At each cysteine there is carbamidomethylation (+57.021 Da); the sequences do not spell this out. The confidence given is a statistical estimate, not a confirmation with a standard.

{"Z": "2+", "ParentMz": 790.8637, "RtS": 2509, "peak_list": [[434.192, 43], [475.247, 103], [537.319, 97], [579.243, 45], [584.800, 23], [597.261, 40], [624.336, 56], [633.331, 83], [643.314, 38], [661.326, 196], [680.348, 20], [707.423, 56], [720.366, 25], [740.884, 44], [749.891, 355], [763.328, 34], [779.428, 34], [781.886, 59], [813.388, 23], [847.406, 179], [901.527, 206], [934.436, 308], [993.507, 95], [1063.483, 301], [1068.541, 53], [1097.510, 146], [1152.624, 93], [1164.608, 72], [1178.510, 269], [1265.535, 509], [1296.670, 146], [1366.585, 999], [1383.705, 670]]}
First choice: TLTSDESWWNWR
Est. probability: 99%
Modified residues: none
Error: +4.6 ppm
Share of listed intensity explained: 54%
Cleavages seen: 8 of 11
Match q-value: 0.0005
Taxon: Arabidopsis thaliana
Observed mass: 1579.713 Da
Peaks accounted for:
475.25  y3
643.31  y4-H2O
661.33  y4
847.41  y5
934.44  y6
1063.48  y7
1178.51  y8
1265.54  y9
1366.59  y10

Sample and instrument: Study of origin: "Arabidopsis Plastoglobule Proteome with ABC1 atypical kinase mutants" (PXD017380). Source species: Arabidopsis thaliana. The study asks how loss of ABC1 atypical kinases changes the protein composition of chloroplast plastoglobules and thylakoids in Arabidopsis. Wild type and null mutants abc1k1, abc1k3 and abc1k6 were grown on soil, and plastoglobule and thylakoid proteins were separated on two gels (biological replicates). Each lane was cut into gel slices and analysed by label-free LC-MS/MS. The peptides come from proteins digested with trypsin. Mass spectrometer used: Q Exactive.